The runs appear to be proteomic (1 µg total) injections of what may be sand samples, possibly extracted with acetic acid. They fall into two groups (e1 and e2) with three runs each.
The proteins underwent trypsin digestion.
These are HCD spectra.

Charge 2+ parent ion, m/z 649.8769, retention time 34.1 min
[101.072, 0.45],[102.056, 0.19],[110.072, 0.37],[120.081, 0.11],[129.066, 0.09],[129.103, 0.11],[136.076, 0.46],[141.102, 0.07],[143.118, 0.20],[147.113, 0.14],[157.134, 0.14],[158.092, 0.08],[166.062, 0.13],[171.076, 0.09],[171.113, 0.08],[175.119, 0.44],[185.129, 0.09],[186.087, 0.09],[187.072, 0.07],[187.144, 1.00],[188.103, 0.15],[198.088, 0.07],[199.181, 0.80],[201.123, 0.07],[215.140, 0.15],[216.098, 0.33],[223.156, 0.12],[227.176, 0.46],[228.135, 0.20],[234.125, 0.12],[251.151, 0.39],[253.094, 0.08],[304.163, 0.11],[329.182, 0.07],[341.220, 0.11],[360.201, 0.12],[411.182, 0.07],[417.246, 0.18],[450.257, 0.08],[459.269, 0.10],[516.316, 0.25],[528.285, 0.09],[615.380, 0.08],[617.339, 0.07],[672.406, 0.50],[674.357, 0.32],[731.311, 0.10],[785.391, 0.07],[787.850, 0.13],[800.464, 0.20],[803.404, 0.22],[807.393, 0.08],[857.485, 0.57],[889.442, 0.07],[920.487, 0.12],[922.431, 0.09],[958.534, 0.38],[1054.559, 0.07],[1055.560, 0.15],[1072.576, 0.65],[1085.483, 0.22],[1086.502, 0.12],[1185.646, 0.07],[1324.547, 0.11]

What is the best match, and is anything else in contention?
ILNTGQGVVLER, 99%

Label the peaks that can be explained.
immonium Q	101.07
immonium E	102.06
y1-NH3	158.09
y1	175.12
internal GQ	186.09
internal NT-CO	188.10
internal NT-H2O	198.09
a2	199.18
internal NT	216.10
b2	227.18
internal LN	228.14
y2	304.16
internal LNT	329.18
b3	341.22
y3	417.25
y4	516.32
y5	615.38
y6	672.41
y7	800.46
y8	857.49
y9	958.53
y10-H2O	1054.56
y10-NH3	1055.56
y10	1072.58

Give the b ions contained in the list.
b2 and b3.

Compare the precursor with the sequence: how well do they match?
The theoretical m/z is 649.8750, which gives an error of +3.0 ppm.